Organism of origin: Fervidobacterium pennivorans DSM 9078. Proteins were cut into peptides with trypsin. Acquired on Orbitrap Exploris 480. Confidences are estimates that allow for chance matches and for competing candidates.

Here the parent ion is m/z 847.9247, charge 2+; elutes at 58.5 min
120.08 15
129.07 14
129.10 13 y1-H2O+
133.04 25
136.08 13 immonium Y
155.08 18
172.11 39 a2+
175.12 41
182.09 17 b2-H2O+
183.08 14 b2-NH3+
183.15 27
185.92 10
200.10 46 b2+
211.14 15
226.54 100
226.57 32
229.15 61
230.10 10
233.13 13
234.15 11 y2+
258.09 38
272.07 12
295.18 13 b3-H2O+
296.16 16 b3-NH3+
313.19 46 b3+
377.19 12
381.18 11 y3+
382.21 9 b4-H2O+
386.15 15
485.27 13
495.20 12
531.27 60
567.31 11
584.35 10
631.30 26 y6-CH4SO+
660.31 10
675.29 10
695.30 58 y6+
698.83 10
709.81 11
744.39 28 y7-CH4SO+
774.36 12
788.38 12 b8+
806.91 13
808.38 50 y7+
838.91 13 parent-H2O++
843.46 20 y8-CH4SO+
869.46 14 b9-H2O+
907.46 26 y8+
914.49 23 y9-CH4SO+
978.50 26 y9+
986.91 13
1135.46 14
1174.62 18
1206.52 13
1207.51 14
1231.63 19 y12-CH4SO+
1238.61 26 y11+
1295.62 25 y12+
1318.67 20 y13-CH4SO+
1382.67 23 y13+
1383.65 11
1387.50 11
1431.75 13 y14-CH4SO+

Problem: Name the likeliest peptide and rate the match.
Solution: QALSGPYAVIGQEM[+15.9949]SK (secure)

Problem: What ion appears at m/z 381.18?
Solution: m/z 381.18 is due to y3+, that is, the last 3 residues (MSK), charge 1+.

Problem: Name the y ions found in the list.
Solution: y2, y3, y6, y7, y8, y9, y11, y12 and y13.

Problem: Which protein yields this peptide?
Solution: Amino acid/amide ABC transporter substrate-binding protein, HAAT family (Ferpe_0633, H9UB69), residues 34 to 49.

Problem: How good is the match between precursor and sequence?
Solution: Error +0.2 ppm vs. calculated m/z 847.9245.